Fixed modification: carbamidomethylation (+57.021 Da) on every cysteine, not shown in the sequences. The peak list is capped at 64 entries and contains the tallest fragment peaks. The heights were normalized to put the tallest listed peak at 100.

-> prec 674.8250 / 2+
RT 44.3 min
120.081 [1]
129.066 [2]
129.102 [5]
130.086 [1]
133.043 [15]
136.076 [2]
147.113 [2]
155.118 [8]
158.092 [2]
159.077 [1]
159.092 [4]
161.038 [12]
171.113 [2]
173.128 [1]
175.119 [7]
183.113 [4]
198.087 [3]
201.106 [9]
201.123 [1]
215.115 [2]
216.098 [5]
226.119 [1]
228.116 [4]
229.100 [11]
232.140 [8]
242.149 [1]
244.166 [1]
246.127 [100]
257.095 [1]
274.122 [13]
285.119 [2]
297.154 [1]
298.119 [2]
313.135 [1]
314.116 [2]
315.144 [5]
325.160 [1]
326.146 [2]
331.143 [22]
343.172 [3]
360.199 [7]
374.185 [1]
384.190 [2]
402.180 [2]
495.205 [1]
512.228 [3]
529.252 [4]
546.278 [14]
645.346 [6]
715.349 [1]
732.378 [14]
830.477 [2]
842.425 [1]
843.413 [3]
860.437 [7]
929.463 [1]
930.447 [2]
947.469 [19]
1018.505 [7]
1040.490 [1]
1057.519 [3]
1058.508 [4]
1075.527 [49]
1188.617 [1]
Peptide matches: {"CIGASQSVWQGR": "99%"}
Formula: C56H89N19O18S
Explained intensity: 80%
Cleavages seen: 11 of 11
Observed mass: 1347.635 Da
Order not fixed by the main ion series: none
Matched peaks:
129.066 → internal GA
133.043 → a1
158.092 → y1-NH3
159.077 → internal AS
159.092 → imm(W)
171.113 → internal IG
175.119 → y1
198.087 → internal SQ-H2O
215.115 → y2-NH3
216.098 → internal SQ
232.140 → y2
242.149 → internal IGA
246.127 → a2
274.122 → b2
313.135 → b3-H2O
315.144 → internal WQ
331.143 → b3
343.172 → y3-NH3
360.199 → y3
374.185 → a4
402.180 → b4
529.252 → y4-NH3
546.278 → y4
645.346 → y5
715.349 → y6-NH3
732.378 → y6
842.425 → y7-H2O
843.413 → y7-NH3
860.437 → y7
929.463 → y8-H2O
930.447 → y8-NH3
947.469 → y8
1018.505 → y9
1057.519 → y10-H2O
1058.508 → y10-NH3
1075.527 → y10
1188.617 → y11

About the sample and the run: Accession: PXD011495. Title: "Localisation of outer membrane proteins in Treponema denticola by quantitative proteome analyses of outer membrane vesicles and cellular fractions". Sample origin: Treponema denticola ATCC 35405. The sample: strain: ATCC 35405. Proteolysis was carried out with trypsin. Note that the instrument was Q Exactive.